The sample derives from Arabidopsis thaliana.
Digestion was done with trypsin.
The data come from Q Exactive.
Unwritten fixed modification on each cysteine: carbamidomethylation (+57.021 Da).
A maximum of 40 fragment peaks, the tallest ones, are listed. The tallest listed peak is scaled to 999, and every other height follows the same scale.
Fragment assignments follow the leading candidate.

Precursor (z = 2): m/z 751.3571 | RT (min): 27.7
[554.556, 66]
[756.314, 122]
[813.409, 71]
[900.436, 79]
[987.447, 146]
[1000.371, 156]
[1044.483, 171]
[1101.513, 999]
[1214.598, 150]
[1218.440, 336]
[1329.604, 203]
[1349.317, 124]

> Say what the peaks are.
y7 = 813.409 | y8 +S = 900.436 | y9 +S = 987.447 | y10 +G = 1044.483 | y11 +G = 1101.513 | y12 +L = 1214.598 | y13 +D = 1329.604

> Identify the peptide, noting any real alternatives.
TADLGGSSTTTDFTK
ID confidence: confident

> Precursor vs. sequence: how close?
The mass error is +3.5 ppm, as the calculated m/z is 751.3545.

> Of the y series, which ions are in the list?
y7, y8, y9, y10, y11, y12 and y13.

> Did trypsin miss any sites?
No.